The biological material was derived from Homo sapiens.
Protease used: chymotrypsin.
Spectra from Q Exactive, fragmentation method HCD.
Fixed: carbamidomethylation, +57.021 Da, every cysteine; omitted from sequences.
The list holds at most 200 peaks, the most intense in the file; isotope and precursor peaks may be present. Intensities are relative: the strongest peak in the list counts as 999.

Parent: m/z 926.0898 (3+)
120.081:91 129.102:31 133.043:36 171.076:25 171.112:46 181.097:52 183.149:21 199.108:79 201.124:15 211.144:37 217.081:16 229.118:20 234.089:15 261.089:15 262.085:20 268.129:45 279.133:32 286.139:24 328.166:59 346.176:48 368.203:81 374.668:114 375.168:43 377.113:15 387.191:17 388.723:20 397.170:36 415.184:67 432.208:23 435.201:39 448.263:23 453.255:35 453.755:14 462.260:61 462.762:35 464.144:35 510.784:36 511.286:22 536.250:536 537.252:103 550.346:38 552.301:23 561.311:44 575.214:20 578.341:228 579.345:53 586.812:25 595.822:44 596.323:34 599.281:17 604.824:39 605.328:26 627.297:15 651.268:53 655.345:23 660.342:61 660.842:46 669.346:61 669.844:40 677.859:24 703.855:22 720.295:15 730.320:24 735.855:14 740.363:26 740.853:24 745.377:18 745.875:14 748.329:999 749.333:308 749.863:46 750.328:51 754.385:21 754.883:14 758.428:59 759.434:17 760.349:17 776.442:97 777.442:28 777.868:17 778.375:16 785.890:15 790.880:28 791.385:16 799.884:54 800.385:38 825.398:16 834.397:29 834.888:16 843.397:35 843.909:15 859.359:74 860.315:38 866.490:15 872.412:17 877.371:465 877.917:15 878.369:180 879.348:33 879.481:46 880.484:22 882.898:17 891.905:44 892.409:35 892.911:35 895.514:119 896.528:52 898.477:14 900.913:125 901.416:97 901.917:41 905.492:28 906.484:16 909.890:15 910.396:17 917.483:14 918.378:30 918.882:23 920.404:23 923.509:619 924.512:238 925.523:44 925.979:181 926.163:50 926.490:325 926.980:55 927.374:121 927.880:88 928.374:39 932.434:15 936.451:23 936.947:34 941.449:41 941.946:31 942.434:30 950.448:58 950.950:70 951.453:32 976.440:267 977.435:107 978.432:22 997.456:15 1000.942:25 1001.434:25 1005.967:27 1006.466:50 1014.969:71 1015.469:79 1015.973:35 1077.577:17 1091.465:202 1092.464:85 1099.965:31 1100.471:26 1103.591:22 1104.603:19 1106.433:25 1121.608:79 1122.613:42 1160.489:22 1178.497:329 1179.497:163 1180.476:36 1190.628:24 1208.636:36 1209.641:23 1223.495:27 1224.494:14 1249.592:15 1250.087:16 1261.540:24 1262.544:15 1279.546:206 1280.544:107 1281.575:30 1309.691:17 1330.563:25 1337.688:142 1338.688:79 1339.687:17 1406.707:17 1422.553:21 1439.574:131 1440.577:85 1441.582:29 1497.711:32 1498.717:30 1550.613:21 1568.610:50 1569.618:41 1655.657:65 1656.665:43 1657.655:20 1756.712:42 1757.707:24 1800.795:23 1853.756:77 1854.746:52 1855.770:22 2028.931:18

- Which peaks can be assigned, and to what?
  * 435.201 = y3 +REM
* 536.250 = y4 +T
* 748.329 = y6 +PD
* 374.668 = y6++
* 877.371 = y7 +E
* 976.440 = y8 +V
* 1091.465 = y9 +D
* 1178.497 = y10 +S
* 1279.546 = y11 +T
* 1439.574 = y12 +C
* 720.295 = y12++
* 1568.610 = y13 +E
* 1655.657 = y14 +S
* 1756.712 = y15 +T
* 1853.756 = y16 +P
* 1099.965 = y19++ +PTF
* 368.203 = b4
* 578.341 = b6 +PL
* 776.442 = b8 +PT
* 388.723 = b8++
* 923.509 = b9 +F
* 462.260 = b9++
* 510.784 = b10++ +P
* 1121.608 = b11 +T
* 561.311 = b11++
* 1208.636 = b12 +S
* 604.824 = b12++
* 1337.688 = b13 +E
* 669.346 = b13++
* 1497.711 = b14 +C
* 799.884 = b15++ +T
* 843.397 = b16++ +S
* 900.913 = b17++ +D
* 950.448 = b18++ +V
* 2028.931 = b19 +E
* 1014.969 = b19++
* 1249.592 = b23++
* 261.089 = y2-H2O
* 730.320 = y6-H2O
* 859.359 = y7-H2O
* 1160.489 = y10-H2O
* 1261.540 = y11-H2O
* 1422.553 = y12-NH3
* 1550.613 = y13-H2O
* 918.378 = y16-H2O++
* 758.428 = b8-H2O
* 905.492 = b9-H2O
* 906.484 = b9-NH3
* 453.255 = b9-H2O++
* 1103.591 = b11-H2O
* 552.301 = b11-H2O++
* 1190.628 = b12-H2O
* 595.822 = b12-H2O++
* 660.342 = b13-H2O++
* 740.363 = b14-H2O++
* 740.853 = b14-NH3++
* 790.880 = b15-H2O++
* 834.397 = b16-H2O++
* 834.888 = b16-NH3++
* 891.905 = b17-H2O++
* 941.449 = b18-H2O++
* 1005.967 = b19-H2O++
* 550.346 = a6
* 895.514 = a9
* 1309.691 = a13
* 171.112 = int(PT-CO)
* 181.097 = int(PT-H2O)
* 183.149 = int(PL-CO)
* 199.108 = int(PT)
* 201.124 = int(VE-CO)
* 211.144 = int(PL)
* 217.081 = int(SE)
* 229.118 = int(VE)
* 234.089 = int(CT-CO)
* 262.085 = int(CT)
* 268.129 = int(PTS-H2O)
* 286.139 = int(PTS)
* 328.166 = int(PTF-H2O)
* 346.176 = int(PTF)
* 377.113 = int(SEC)
* 415.184 = int(PTSE)
* 464.144 = int(CTSD)
* 575.214 = int(PTSEC)
* 599.281 = int(PDTRE)
* 120.081 = immonium F
* 133.043 = immonium C(cam)
* 375.168 = y6++ isotope
* 453.755 = b9-H2O++ isotope
* 462.762 = b9++ isotope
* 511.286 = b10++ isotope
* 537.252 = y4 isotope
* 579.345 = b6 isotope
* 596.323 = b12-H2O++ isotope
* 605.328 = b12++ isotope
* 660.842 = b13-H2O++ isotope
* 669.844 = b13++ isotope
* 749.333 = y6 isotope
* 759.434 = b8-H2O isotope
* 777.442 = b8 isotope
* 791.385 = b15-H2O++ isotope
* 800.385 = b15++ isotope
* 878.369 = y7 isotope
* 892.409 = b17-H2O++ isotope
* 892.911 = b17-H2O++ 2nd isotope
* 901.416 = b17++ isotope
* 901.917 = b17++ 2nd isotope
* 918.882 = y16-H2O++ isotope
* 924.512 = b9 isotope
* 925.523 = b9 2nd isotope
* 941.946 = b18-H2O++ isotope
* 950.950 = b18++ isotope
* 951.453 = b18++ 2nd isotope
* 977.435 = y8 isotope
* 978.432 = y8 2nd isotope
* 1006.466 = b19-H2O++ isotope
* 1015.469 = b19++ isotope
* 1015.973 = b19++ 2nd isotope
* 1092.464 = y9 isotope
* 1100.471 = y19++ isotope
* 1104.603 = b11-H2O isotope
* 1122.613 = b11 isotope
* 1179.497 = y10 isotope
* 1209.641 = b12 isotope
* 1250.087 = b23++ isotope
* 1262.544 = y11-H2O isotope
* 1280.544 = y11 isotope
* 1338.688 = b13 isotope
* 1339.687 = b13 2nd isotope
* 1440.577 = y12 isotope
* 1441.582 = y12 2nd isotope
* 1498.717 = b14 isotope
* 1569.618 = y13 isotope
* 1656.665 = y14 isotope
* 1657.655 = y14 2nd isotope
* 1757.707 = y15 isotope
* 1854.746 = y16 isotope

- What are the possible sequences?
  GPGRPLPTFPTSECTSDVEPDTREM - secure

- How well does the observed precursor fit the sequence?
  -0.2 ppm, based on a calculated m/z of 926.0899.

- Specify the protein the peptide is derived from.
  ATP-dependent RNA helicase DDX54 (DDX54, Q8TDD1), residues 60 to 84.

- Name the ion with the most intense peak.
  Peak at m/z 748.329, assigned y6: the last 6 residues (PDTREM), charge 1+.

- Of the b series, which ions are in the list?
  b4, b6, b8, b9, b10, b11, b12, b13, b14, b15, b16, b17, b18, b19 and b23.